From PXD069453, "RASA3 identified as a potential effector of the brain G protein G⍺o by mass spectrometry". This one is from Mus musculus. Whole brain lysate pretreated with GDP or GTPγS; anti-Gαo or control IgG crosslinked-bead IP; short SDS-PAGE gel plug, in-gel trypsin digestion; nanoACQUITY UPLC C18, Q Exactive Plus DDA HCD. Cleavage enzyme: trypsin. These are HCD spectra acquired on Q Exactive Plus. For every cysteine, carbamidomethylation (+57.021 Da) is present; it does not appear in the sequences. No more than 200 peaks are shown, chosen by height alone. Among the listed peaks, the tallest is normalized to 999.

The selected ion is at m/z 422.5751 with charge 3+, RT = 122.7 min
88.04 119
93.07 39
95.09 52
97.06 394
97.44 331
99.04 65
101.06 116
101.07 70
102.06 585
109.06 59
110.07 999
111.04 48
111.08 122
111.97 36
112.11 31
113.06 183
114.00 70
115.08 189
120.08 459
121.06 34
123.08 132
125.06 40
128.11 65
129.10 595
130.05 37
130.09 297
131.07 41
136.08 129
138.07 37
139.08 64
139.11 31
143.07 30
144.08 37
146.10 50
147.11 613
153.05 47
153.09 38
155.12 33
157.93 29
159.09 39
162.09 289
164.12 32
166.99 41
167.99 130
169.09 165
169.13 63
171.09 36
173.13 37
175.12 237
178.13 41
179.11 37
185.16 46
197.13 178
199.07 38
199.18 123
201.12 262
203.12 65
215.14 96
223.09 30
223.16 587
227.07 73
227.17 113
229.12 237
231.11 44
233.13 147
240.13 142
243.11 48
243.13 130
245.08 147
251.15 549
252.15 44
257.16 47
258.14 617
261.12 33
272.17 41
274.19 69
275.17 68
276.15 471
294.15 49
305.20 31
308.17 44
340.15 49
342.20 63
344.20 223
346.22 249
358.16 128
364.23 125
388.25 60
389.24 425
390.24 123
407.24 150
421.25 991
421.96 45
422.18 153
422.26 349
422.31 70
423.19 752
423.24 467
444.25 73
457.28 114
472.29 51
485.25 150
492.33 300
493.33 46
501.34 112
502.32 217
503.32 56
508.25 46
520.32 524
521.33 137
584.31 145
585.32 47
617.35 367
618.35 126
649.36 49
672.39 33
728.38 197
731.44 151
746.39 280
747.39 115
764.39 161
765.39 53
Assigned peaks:
y1 +K 147.11
y2 +Q[+0.9840] 276.15
y3 +L 389.24
y4 +L 502.32
y5 +D 617.35
y6 +E 746.39
b2 +HL 251.15
b3 +L 364.23
b5 +GV 520.32
b6 +E 649.36
b7 +D 764.39
y1-H2O 129.10
y1-NH3 130.09
y2-H2O 258.14
y6-H2O 728.38
b3-H2O 346.22
a2 223.16
a5 492.33
int(EDL-H2O) 340.15
int(DLL) 342.20
int(EDL) 358.16
imm D 88.04
imm E 102.06
imm H 110.07
b2 13C 252.15
y3 13C 390.24
a5 13C 493.33
y4 13C 503.32
b5 13C 521.33
y5 13C 618.35
y6 13C 747.39
b7 13C 765.39
Proposed peptide: HLLGVEDLLQ[+0.9840]K
Probability: 90%
Mods: deamidation on Q10
Formula: C57H96N14O18
Theoretical neutral mass: 1264.7027 Da
Bond coverage: 8 of 10
Protein match: Spectrin beta chain, non-erythrocytic 1 (Sptbn1, Q62261)
Location: 559-569
Protein's organism: Mus musculus
Residues whose order the peaks leave open: H1-L2, G4-V5